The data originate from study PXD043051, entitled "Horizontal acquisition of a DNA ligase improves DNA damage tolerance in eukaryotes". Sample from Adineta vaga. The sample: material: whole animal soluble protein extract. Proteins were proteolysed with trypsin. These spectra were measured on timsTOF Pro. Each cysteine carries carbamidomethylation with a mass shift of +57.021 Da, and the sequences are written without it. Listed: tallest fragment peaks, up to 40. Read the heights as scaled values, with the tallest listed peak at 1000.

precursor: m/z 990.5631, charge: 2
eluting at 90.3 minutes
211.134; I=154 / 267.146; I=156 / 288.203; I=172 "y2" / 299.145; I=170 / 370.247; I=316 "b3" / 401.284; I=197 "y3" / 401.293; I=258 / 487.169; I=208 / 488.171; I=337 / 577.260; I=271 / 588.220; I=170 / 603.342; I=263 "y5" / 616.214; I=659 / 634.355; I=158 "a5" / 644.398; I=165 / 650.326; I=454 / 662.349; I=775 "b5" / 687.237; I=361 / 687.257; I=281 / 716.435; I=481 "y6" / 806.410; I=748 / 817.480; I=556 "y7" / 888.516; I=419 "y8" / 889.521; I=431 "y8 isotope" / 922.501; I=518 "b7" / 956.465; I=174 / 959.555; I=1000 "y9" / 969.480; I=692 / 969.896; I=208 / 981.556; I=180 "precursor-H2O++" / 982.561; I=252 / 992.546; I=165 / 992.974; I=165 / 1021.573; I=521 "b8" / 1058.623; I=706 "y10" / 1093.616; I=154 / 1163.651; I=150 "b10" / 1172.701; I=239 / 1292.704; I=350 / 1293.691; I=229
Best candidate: LKQEYFLVAATLSDIIR
Confidence: confident
Formula: C92H150N22O26
Mass error: +1.3 ppm
Explained intensity: 49%
Backbone bonds with an ion: 10 of 16
Precursor neutral mass: 1979.112 Da
Order not shown by the fragments: L1-Q3, E4-Y5, F6-L7, S13-D14, I16-R17